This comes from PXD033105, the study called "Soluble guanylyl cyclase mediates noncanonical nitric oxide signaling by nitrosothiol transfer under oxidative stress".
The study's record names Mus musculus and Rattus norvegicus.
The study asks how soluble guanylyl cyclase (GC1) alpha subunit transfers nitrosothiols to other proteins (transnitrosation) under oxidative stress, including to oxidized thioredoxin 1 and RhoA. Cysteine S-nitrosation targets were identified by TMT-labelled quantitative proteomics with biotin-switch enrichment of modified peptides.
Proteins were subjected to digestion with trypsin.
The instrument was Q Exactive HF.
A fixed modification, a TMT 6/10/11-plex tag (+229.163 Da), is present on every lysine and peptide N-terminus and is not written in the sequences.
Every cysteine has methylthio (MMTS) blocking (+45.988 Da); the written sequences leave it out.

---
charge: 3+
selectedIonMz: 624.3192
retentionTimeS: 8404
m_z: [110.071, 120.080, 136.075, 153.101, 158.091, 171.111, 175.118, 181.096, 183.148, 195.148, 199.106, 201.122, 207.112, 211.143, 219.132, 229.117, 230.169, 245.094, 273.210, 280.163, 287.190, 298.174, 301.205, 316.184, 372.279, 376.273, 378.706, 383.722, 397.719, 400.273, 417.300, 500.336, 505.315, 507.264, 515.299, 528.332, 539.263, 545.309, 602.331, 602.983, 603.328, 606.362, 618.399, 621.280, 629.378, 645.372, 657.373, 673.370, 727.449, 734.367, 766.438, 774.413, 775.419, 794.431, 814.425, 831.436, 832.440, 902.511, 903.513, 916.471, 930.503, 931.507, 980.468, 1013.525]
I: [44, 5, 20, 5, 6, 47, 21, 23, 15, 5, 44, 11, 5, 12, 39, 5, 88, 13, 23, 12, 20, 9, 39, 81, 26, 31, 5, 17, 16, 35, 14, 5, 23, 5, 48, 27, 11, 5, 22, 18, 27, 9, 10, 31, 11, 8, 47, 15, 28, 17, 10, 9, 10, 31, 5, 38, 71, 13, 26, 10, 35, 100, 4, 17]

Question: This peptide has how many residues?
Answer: Peptide length = 14 residues.

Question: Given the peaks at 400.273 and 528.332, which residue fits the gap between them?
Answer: The difference is 128.059, which corresponds to glutamine (Q), residue mass 128.059.

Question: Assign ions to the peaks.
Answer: 175.118 y1 +R, 621.280 y5, 734.367 y6 +L, 980.468 y8 +M(ox)V, 539.263 y9++ +P, 287.190 b1 +G, 400.273 b2 +L, 528.332 b3 +Q, 657.373 b4 +E, 794.431 b5 +H, 397.719 b5++, 158.091 y1-NH3, 916.471 y8-CH4SO, 1013.525 y9-CH4SO, 507.264 y9-CH4SO++, 372.279 a2, 500.336 a3, 629.378 a4, 766.438 a5, 602.983 precursor-CH4SO+++, 110.071 imm. H, 230.169 tag ion

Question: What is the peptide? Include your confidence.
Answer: {"GLQEHPM(ox)VLPICSR": "99%"}

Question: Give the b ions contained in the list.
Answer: b1, b2, b3, b4 and b5.